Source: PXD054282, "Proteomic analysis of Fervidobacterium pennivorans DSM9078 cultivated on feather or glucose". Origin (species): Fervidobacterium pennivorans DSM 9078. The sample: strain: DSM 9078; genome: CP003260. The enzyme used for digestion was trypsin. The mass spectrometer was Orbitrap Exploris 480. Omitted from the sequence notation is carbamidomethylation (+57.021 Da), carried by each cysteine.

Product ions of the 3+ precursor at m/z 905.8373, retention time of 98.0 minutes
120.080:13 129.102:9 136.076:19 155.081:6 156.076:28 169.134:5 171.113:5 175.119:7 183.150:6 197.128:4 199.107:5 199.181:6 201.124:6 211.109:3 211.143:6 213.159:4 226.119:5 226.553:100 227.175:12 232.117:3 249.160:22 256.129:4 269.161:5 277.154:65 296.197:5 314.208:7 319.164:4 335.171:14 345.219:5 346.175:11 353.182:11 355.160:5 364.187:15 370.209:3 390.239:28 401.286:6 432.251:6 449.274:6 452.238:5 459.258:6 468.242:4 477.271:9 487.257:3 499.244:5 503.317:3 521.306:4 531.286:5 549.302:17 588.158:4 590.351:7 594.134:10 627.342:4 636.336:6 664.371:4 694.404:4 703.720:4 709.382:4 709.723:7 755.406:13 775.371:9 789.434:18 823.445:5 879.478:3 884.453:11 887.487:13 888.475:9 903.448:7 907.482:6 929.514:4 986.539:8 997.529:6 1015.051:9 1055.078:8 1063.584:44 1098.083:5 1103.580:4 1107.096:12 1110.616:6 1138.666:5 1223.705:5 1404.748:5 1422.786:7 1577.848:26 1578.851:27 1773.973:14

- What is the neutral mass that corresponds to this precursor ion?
  Mass (neutral) 2714.490 Da, computed as (m/z − 1.00728) × 3.

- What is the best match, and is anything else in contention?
  YLLLSPGPTPVPQEILLEGAKETIH [confident, 99%]

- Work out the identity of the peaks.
  b2	277.154
y20++	1063.584
y1	156.076
b3	390.239
y14 isotope	1578.851
y14	1577.848
a2	249.160
imm. Y	136.076
y14++	789.434
PGPTPV internal	549.302
y16	1773.973
y16++	887.487
y7	755.406
LL internal	227.175
y21++	1107.096
y8	884.453
PGPT internal	353.182
y19++	1015.051
y18++	986.539
y20-NH3++	1055.078
LLS internal	314.208
b5	590.351
y9	997.529
y10	1110.616
LL-CO internal	199.181
LS internal	201.124
PG internal	155.081
PQE internal	355.160
y2	269.161
LLS-H2O internal	296.197
PV-CO internal	169.134
b11	1138.666
PQ internal	226.119
y21-H2O++	1098.083
PT internal	199.107
y4	499.244
PT-CO internal	171.113
y11	1223.705
y17-NH3++	929.514
PQEI internal	468.242
PV internal	197.128
GPT internal	256.129
y5	627.342
y3	370.209
b4	503.317

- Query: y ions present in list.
  y1, y2, y3, y4, y5, y7, y8, y9, y10, y11, y14, y16, y18, y19, y20 and y21.